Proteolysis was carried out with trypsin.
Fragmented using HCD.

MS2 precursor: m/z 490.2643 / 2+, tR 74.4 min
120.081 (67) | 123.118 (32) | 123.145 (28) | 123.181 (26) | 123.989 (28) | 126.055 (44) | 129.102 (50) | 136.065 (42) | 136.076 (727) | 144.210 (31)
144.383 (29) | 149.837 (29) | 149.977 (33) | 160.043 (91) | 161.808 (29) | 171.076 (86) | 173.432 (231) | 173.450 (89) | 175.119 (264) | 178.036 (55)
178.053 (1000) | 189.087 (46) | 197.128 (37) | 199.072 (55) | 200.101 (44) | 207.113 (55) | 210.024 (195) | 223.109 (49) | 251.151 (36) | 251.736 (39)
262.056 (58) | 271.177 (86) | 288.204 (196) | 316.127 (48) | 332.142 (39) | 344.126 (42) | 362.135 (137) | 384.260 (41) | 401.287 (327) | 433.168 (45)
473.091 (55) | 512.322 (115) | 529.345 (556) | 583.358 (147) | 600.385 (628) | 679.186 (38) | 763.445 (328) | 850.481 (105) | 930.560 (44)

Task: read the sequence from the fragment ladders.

Precursor m/z 490.2643, charge 2+, neutral mass 978.514 Da.

We read the y series from the C-terminus, starting from water plus a proton (19.018):
y1 175.119: +156.101 = R
y2 288.204: +113.085 = L/I
y3 401.287: +113.083 = L/I
y4 529.345: +128.058 = Q
y5 600.385: +71.040 = A
y6 763.445: +163.060 = Y
y7 850.481: +87.036 = S
Delta (MH+ - last y): 129.04 = E

matched_peptide = ESYAQILR; calculated_mass = 978.513 Da. The mass differences alone cannot distinguish L from I.

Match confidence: 0.99
Assigned peaks:
175.119: y1
288.204: y2
401.287: y3
529.345: y4
600.385: y5
763.445: y6
850.481: y7
271.177: y2-17
384.260: y3-17
512.322: y4-17
583.358: y5-17
199.072: b2-18
362.135: b3-18
433.168: b4-18
189.087: a2
200.101: AQ internal
136.076: imm(Y)